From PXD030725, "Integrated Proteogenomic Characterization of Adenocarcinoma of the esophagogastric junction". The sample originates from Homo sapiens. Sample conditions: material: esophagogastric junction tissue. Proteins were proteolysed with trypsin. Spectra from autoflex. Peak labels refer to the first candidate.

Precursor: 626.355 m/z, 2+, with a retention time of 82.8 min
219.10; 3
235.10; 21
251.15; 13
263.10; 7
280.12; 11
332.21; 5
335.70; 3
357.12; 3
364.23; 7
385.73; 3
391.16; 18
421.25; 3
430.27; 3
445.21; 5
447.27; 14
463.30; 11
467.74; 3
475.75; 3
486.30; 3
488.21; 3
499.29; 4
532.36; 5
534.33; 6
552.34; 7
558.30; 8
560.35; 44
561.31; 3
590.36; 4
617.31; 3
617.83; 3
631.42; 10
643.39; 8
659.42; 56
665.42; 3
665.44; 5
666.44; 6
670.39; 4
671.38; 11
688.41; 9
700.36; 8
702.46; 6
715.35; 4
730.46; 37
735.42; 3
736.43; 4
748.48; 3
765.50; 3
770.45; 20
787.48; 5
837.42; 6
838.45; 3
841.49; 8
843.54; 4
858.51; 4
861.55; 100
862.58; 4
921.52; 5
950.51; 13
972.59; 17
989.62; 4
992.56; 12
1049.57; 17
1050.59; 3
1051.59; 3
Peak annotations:
552.34 y5+
665.44 y6+
861.55 y8+
989.62 y9+
263.10 b2+
391.16 b3+
488.21 b4+
700.36 b6+
837.42 b7+
950.51 b8+
475.75 b8++
1049.57 b9+
972.59 y9-NH3+
235.10 a2+
617.83 prec-NH3++
364.23 internal LHL
421.25 internal HLVA
447.27 internal PVLH
463.30 internal VLHL
560.35 internal PVLHL
659.42 internal PVLHLV
Candidates: {"DFQPVLHLVAL": 0.99}
Modifications: none
Chemical formula: C60H94N14O15
Monoisotopic mass: 1250.7023 Da
Matched intensity: 58%
Bond coverage: 8 of 10
Protein match: Collagen alpha-1(XVIII) chain (COL18A1, P39060)
Residues: 1576-1586
Cleavage: one end was not made by the enzyme
Order not fixed by the main ion series: D1-F2, A10-L11